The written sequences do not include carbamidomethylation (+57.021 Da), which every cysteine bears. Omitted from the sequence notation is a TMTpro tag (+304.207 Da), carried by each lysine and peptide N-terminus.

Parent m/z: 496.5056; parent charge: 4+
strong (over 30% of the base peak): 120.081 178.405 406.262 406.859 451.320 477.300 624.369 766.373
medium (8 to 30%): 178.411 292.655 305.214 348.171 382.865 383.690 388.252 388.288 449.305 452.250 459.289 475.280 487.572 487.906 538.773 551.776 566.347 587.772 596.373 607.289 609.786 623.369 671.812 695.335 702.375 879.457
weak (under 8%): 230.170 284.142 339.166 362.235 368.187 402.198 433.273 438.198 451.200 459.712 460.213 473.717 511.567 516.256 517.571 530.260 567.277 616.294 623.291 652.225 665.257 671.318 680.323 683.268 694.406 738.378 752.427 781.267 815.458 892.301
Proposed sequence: TAFQEALDAAGDK, carrying a calcium ion in place of two protons (+37.947 Da) at an undetermined site, probability 90%
Assigned peaks: imm F = 120.08, tag ion = 305.21, b1 = 406.26, a2 = 449.31, y6-NH3++ = 451.20, y1 = 451.32, b2-H2O = 459.29, y6++ = 459.71, y6++ M+1 = 460.21, b2 = 477.30, y7++ = 516.26, y8++ = 551.78, y2 = 566.35, a3 = 596.37, y9-H2O++ = 607.29, y9++ = 616.29, y3 = 623.37, b3 = 624.37, y10-H2O++ = 671.32, y10-NH3++ = 671.81, y10++ = 680.32, y4 = 694.41, b4 = 752.43

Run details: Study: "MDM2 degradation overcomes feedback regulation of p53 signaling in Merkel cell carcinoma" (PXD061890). The biological material was derived from Homo sapiens. The sample was digested using trypsin. MS/MS on Orbitrap Fusion Lumos, fragmentation by HCD.